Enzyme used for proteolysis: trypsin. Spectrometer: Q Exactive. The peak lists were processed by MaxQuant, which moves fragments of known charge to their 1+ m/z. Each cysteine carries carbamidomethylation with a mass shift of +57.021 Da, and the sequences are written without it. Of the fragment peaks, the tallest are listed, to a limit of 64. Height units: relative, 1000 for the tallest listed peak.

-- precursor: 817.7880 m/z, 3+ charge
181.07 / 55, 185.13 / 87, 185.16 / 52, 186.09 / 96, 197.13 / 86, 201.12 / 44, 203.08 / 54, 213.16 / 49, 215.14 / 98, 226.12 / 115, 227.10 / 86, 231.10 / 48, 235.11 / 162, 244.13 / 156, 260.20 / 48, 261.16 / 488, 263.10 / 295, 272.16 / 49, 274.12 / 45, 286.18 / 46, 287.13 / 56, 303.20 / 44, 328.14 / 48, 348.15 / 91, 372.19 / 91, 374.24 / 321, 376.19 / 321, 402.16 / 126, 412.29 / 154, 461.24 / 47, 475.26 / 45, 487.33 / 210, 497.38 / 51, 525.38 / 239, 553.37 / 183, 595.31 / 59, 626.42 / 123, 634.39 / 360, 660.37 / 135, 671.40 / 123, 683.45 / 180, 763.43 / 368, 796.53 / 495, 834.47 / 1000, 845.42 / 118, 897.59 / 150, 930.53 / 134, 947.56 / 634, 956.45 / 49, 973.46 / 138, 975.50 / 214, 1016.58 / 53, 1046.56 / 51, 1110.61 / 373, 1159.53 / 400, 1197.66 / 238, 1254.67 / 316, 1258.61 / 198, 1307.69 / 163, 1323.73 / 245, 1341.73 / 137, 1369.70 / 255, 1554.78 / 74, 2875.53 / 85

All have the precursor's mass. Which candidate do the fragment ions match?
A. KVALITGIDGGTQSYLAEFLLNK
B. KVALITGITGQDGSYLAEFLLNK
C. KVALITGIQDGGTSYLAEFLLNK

B - KVALITGITGQDGSYLAEFLLNK. Matching the b and y ions to the spectrum gives 15 for A, 19 for B and 15 for C.

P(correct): 0.99
Fragment matches:
261.16  y2
374.24  y3
487.33  y4
634.39  y5
763.43  y6
834.47  y7
947.56  y8
1110.61  y9
1197.66  y10
1254.67  y11
1369.70  y12
1554.78  y14
412.29  b4
525.38  b5
626.42  b6
683.45  b7
796.53  b8
897.59  b9
1341.73  b14
244.13  y2-NH3
930.53  y8-NH3
1323.73  b14-H2O
497.38  a5
185.13  int(AL)
186.09  int(GQ)
197.13  int(IT-H2O)
215.14  int(IT)
272.16  int(ITG)
287.13  int(TGQ)
348.15  int(AEF)
402.16  int(TGQD)
461.24  int(LAEF)